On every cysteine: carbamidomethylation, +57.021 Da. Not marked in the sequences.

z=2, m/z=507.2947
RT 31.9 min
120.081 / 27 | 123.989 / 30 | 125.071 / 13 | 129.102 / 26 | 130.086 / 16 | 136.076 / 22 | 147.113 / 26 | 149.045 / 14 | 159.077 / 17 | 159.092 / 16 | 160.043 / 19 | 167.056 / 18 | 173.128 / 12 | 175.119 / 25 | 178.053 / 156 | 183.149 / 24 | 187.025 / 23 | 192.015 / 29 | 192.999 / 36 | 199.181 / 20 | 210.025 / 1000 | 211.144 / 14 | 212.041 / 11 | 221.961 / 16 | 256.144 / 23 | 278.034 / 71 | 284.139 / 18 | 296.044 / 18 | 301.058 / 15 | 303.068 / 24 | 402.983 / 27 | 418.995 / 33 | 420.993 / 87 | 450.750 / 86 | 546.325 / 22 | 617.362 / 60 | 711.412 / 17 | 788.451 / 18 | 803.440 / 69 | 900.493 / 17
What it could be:
- LPWAGQLTK - 99%
Modified residues: none
Calculated mass: 1012.5706 Da
Cleavages seen: 5 of 8
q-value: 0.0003
Order not shown by the fragments: G5-T8
Fragment matches: 450.750: y8²⁺, 803.440: y7, 617.362: y6, 147.113: y1, 129.102: y1-H2O, 183.149: a2, 546.325: y5, 900.493: y8, 159.092: imm. W, 130.086: y1-NH3, 211.144: b2

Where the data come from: The biological source of the sample is Homo sapiens. Sample details: material: oocyte (single cell); time: germinal vesicle stage; treatment: none (immature). The peptides result from digestion with trypsin. Fragmentation was carried out by HCD, with Q Exactive HF as the instrument.